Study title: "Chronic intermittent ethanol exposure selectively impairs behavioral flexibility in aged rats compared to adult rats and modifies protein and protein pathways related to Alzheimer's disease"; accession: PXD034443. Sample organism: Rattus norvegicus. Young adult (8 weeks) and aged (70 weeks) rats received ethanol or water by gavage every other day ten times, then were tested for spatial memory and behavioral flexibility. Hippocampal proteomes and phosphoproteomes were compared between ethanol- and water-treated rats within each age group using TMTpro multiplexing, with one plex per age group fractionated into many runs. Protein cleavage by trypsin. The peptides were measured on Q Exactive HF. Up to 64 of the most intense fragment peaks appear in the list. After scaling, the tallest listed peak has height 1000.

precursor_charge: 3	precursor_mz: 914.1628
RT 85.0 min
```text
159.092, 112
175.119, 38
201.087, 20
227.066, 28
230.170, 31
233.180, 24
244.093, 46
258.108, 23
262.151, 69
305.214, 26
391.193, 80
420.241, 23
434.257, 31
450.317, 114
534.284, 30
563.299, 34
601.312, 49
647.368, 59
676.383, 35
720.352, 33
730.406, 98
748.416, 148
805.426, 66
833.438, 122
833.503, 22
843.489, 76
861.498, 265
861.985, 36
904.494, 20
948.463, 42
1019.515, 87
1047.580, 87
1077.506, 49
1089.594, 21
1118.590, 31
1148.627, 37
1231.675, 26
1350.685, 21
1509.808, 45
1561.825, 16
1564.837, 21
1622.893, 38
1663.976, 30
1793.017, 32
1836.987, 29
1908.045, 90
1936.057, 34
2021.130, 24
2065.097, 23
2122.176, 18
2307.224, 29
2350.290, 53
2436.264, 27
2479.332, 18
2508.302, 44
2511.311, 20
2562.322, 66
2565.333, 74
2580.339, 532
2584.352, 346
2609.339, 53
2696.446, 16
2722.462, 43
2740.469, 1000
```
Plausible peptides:
1. (tmtpro)-EELEVDVLK(tmtpro)EDITLDESR (confidence 0.99)
Modified residues: a TMTpro tag on the N-terminus and a TMTpro tag on K9; Elemental formula: C106[13C]14H200N24[15N]4O43; Mass error: -0.3 ppm; Intensity explained: 47%; Bonds covered: 16 of 17; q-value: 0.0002; From protein: A-kinase anchor protein SPHKAP (Sphkap, P0C6C0); Location: 1473-1490; Species: Rattus norvegicus; Measured neutral mass: 2739.467 Da; Residues the ladder does not order: L14-D15
Identified fragments:
ion	m/z
y1	175.119
y2	262.151
whole tag	305.214
y3	391.193
b1	434.257
b2	563.299
b3	676.383
y6	720.352
b4	805.426
y7	833.438
b5	904.494
y8	948.463
b6	1019.515
y9	1077.506
y16^2	1089.594
b7	1118.590
b8	1231.675
y10	1509.808
y11	1622.893
b9	1663.976
b10	1793.017
y13	1836.987
b11	1908.045
y14	1936.057
b12	2021.130
y15	2065.097
b13	2122.176
y17	2307.224
b15	2350.290
b16	2479.332
precursor	2740.469